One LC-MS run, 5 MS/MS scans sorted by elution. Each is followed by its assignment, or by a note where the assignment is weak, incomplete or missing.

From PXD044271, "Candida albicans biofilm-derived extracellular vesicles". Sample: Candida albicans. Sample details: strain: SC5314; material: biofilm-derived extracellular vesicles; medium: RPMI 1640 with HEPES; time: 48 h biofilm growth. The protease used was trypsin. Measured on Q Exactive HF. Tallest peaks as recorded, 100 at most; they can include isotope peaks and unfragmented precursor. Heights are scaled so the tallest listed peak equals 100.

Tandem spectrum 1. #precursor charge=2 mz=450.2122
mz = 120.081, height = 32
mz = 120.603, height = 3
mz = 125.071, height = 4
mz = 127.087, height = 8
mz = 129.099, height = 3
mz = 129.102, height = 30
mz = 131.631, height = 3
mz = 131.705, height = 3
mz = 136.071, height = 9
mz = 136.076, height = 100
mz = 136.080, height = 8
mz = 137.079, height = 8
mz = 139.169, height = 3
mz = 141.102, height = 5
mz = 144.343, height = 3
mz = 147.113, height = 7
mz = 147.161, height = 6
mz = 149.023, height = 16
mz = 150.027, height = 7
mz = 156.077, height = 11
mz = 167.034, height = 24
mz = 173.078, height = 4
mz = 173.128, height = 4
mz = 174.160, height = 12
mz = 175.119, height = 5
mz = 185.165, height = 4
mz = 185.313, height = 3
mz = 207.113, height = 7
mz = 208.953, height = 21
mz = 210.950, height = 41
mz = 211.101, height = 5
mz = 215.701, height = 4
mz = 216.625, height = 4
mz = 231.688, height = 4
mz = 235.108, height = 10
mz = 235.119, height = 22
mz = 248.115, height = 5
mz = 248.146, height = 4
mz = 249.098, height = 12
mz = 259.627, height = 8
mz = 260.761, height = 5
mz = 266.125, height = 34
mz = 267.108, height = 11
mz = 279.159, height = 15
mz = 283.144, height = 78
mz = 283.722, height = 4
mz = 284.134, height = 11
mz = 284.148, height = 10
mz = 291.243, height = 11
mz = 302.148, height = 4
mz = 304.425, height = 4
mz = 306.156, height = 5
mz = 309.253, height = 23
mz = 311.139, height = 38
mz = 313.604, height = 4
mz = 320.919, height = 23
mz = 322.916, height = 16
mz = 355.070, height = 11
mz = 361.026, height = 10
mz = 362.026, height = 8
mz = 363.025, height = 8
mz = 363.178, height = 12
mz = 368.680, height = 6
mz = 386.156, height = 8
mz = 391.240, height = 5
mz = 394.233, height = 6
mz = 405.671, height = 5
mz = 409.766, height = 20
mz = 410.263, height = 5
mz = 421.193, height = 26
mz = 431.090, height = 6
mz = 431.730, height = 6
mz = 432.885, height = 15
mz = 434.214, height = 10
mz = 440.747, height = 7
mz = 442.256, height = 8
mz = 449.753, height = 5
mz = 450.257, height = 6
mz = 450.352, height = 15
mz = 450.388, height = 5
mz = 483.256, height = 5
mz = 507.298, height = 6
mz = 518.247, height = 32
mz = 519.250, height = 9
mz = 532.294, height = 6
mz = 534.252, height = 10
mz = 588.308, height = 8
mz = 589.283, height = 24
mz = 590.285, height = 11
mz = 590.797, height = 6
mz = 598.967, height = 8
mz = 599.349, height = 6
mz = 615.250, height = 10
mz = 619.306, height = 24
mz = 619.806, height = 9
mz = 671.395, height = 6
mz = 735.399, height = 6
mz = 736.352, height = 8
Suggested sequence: no reliable match

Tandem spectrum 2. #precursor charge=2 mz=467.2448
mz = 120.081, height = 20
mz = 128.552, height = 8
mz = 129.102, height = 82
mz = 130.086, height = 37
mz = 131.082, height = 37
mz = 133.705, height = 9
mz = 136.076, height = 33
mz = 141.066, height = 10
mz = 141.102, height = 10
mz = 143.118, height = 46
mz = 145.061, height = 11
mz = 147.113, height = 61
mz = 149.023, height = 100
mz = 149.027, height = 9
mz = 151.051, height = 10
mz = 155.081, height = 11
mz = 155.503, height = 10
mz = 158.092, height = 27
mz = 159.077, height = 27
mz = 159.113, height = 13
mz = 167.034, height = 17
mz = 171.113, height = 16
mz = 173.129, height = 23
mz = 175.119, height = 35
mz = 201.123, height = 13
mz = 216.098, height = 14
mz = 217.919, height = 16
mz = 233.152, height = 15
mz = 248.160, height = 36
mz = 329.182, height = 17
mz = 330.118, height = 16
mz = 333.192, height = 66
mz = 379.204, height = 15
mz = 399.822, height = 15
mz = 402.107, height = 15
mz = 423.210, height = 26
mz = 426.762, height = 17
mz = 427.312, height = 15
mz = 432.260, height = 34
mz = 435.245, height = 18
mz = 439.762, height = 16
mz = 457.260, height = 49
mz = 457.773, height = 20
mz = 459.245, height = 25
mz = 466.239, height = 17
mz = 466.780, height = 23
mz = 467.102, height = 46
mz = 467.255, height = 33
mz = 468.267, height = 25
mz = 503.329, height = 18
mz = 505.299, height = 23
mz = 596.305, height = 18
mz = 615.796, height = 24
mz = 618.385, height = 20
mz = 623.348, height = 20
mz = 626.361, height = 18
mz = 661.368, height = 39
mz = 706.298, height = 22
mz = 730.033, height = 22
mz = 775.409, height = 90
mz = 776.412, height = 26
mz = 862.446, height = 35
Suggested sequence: ASNTQVWK
Assignment confidence: 90%
Lower-ranked matches: none found
Bond coverage: 6 of 7 | Protein: Clathrin heavy chain (CHC1, A0A1D8PPS9)
Annotated peaks: y1-H2O+ = 129.102, y1-NH3+ = 130.086, a2+ = 131.082, b2-H2O+ = 141.066, y1+ = 147.113, b2+ = 159.077, int. TQV = 329.182, y2+ = 333.192, y6-H2O++ = 379.204, y7-NH3++ = 423.210, y3+ = 432.260, y5+ = 661.368, y6+ = 775.409, y6+ isotope = 776.412, y7+ = 862.446

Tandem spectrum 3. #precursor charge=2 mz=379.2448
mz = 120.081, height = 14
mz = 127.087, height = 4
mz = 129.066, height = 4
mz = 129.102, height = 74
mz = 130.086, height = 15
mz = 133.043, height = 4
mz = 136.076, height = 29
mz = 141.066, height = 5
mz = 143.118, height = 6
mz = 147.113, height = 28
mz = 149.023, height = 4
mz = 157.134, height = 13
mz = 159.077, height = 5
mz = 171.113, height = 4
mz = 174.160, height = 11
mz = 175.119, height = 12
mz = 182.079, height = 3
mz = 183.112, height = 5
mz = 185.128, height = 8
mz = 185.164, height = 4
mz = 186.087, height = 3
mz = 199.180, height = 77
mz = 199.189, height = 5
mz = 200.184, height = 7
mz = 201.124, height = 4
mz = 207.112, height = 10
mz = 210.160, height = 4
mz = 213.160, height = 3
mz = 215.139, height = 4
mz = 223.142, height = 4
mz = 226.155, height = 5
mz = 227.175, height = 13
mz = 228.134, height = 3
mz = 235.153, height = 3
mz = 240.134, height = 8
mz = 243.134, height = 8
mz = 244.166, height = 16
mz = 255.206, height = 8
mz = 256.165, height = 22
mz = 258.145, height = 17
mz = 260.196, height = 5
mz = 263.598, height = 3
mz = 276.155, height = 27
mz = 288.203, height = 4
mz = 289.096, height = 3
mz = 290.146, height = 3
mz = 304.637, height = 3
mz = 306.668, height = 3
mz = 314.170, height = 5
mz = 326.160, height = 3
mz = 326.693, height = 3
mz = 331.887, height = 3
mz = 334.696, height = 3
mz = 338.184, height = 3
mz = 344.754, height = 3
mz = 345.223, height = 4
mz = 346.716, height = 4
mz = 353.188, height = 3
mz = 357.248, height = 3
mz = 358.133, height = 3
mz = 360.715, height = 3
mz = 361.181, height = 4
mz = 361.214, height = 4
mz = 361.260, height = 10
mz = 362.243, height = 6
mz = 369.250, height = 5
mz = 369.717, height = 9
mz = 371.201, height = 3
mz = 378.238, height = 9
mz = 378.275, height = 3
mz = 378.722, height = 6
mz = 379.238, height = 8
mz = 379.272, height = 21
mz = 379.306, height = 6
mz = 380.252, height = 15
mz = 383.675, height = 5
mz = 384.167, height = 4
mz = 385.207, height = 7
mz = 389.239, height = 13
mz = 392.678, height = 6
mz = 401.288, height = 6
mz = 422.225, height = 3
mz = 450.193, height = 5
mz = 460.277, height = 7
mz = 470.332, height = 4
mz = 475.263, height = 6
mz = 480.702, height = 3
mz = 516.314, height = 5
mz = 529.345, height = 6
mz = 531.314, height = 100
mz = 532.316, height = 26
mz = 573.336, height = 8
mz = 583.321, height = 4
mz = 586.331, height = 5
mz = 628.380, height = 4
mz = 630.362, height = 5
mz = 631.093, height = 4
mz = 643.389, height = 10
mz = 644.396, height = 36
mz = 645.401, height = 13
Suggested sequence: IIAAIEK
Assignment confidence: 50%
Lower-ranked matches: ILAALEK, 50%
Annotated peaks (best match): y1-H2O+ = 129.102, y1-NH3+ = 130.086, y1+ = 147.113, a2+ = 199.180, a2+ isotope = 200.184, b2+ = 227.175, int. IAA = 256.165, y2-H2O+ = 258.145, y2+ = 276.155, int. AIE = 314.170, b4+ = 369.250, int. AAIE = 385.207, y3+ = 389.239, y4+ = 460.277, y5+ = 531.314, y5+ isotope = 532.316, y6+ = 644.396, y6+ isotope = 645.401

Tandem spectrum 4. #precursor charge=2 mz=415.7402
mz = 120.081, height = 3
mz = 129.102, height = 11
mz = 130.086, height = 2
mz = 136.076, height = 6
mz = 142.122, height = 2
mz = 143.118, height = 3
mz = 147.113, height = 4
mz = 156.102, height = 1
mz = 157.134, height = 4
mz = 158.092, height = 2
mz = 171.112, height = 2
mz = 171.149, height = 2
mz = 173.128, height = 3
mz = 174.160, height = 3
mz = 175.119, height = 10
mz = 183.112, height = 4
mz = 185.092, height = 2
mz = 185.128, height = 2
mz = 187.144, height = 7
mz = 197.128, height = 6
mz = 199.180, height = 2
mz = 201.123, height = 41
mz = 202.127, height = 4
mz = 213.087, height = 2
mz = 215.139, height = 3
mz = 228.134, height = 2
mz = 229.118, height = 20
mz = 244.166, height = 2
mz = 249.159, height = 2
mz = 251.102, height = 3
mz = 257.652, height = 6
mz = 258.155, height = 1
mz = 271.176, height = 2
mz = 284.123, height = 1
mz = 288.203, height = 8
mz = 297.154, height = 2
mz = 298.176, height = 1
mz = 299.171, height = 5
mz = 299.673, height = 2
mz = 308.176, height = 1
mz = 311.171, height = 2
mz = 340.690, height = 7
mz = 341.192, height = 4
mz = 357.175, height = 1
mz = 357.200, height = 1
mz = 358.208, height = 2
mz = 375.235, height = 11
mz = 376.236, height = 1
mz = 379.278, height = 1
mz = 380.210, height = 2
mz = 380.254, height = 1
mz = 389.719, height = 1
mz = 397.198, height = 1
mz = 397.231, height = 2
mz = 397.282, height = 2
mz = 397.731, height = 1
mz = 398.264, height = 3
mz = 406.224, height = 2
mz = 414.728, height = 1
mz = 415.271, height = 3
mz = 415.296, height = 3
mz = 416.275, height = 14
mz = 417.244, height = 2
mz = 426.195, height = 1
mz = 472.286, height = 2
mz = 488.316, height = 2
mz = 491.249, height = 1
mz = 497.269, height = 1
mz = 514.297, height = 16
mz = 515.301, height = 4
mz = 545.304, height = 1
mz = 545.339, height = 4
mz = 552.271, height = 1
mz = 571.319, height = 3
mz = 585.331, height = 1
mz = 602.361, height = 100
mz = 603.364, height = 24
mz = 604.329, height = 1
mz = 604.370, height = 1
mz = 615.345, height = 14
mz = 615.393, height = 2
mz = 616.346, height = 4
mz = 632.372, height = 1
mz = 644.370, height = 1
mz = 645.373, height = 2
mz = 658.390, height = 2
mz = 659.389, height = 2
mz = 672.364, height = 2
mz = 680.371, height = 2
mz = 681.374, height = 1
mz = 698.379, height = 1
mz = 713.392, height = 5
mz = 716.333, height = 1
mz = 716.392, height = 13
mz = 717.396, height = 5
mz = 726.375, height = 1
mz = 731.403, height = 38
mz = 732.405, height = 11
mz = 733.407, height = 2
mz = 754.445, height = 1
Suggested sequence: VEGGLSLR
Assignment confidence: 99%
Lower-ranked matches: none found
Bond coverage: 7 of 7 | Protein: Arginase (CAR1, A0A1D8PP00)
Annotated peaks: int. GL-CO = 143.118, y1-NH3+ = 158.092, int. GL = 171.112, y1+ = 175.119, a2+ = 201.123, a2+ isotope = 202.127, int. GGL = 228.134, b2+ = 229.118, y2-NH3+ = 271.176, y2+ = 288.203, int. EGGL = 357.175, y7-H2O++ = 357.200, y3-NH3+ = 358.208, y3+ = 375.235, y3+ isotope = 376.236, y4+ = 488.316, y5+ = 545.339, y6-NH3+ = 585.331, y6+ = 602.361, y6+ isotope = 603.364, y6+ 2nd isotope = 604.370, y7-H2O+ = 713.392, y7+ = 731.403, y7+ isotope = 732.405, y7+ 2nd isotope = 733.407

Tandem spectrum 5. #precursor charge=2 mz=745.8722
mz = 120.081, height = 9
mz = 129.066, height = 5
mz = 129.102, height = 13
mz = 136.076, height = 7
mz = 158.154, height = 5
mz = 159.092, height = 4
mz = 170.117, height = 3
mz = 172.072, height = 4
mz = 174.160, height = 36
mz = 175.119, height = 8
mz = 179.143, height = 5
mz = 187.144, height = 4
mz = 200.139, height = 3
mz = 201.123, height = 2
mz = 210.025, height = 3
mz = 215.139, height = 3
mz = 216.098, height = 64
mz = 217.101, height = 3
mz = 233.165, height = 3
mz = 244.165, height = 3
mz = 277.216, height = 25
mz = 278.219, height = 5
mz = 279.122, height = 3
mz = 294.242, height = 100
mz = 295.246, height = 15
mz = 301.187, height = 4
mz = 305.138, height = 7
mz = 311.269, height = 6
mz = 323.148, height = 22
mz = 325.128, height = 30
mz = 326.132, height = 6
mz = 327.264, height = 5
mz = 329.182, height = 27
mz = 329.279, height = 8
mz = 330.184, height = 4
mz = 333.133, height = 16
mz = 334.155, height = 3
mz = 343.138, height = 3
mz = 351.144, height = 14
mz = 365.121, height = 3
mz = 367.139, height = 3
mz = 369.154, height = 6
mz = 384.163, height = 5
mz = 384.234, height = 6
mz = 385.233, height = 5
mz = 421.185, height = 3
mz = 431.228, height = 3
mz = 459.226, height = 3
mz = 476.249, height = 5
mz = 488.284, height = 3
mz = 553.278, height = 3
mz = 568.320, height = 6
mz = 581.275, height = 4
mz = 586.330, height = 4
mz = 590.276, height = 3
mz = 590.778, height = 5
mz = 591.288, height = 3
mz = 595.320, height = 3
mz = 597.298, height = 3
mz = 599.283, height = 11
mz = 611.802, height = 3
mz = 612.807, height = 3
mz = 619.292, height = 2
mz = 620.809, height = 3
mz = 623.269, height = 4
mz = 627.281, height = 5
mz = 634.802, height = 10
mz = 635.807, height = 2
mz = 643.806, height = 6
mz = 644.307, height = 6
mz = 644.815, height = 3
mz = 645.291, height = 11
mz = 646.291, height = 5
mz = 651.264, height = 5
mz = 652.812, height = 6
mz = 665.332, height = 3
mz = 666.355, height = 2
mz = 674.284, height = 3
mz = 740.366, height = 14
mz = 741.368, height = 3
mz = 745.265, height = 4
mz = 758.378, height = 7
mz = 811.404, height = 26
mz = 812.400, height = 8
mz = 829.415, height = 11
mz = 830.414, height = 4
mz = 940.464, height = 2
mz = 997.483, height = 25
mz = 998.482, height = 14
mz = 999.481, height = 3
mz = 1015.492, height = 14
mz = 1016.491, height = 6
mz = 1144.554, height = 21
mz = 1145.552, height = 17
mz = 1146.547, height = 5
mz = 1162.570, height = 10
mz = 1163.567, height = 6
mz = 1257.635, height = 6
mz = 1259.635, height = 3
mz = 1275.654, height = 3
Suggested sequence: no reliable match